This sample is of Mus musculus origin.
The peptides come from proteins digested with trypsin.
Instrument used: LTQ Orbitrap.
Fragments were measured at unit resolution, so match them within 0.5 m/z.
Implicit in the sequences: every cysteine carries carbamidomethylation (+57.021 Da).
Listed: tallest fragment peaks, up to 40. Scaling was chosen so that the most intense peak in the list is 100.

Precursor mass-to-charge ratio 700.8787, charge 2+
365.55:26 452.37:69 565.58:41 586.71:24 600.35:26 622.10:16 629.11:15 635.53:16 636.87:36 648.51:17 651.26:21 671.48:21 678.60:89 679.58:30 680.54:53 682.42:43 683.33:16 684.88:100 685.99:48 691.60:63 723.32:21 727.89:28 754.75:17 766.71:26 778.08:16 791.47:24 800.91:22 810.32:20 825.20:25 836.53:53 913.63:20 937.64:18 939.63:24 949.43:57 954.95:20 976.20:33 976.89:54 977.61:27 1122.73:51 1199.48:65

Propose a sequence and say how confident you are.
MFSDEILLSLAR(+6)
Confidence: 0.99

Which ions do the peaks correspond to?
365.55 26 y3
452.37 69 y4
565.58 41 y5
586.71 24 ?
600.35 26 ?
622.10 16 ?
629.11 15 ?
635.53 16 y11²⁺
636.87 36 ?
648.51 17 ?
651.26 21 ?
671.48 21 ?
678.60 89 y6
679.58 30 y6 iso1
680.54 53 ?
682.42 43 ?
683.33 16 ?
684.88 100 ?
685.99 48 ?
691.60 63 p-H2O²⁺
723.32 21 b6
727.89 28 ?
754.75 17 ?
766.71 26 ?
778.08 16 ?
791.47 24 y7
800.91 22 ?
810.32 20 ?
825.20 25 ?
836.53 53 b7
913.63 20 ?
937.64 18 ?
939.63 24 ?
949.43 57 b8
954.95 20 ?
976.20 33 ?
976.89 54 ?
977.61 27 ?
1122.73 51 y10
1199.48 65 ?